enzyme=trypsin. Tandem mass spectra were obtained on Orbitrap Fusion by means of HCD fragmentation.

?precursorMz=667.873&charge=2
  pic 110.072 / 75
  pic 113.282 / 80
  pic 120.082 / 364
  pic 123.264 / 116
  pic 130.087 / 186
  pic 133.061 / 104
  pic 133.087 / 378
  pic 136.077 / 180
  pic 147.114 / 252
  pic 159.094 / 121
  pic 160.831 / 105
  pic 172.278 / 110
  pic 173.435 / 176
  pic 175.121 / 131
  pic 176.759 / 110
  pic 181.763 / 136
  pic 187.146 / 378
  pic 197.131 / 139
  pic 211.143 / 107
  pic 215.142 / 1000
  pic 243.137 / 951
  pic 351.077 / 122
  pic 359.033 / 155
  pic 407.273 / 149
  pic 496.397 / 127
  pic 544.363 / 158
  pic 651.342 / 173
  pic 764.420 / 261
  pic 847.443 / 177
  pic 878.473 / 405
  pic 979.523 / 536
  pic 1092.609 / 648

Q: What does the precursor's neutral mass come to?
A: 1333.731 Da, which is the difference m/z − 1.00728 multiplied by 2.

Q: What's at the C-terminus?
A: The residue is lysine (K).

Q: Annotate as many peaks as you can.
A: {"147.114": "y1", "407.273": "y3", "651.342": "y5", "878.473": "y7", "979.523": "y8", "1092.609": "y9", "243.137": "b2", "130.087": "y1-NH3", "215.142": "a2", "120.082": "imm. F"}

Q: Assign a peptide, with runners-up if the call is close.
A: LELTNLDEFLK (confidence 0.99)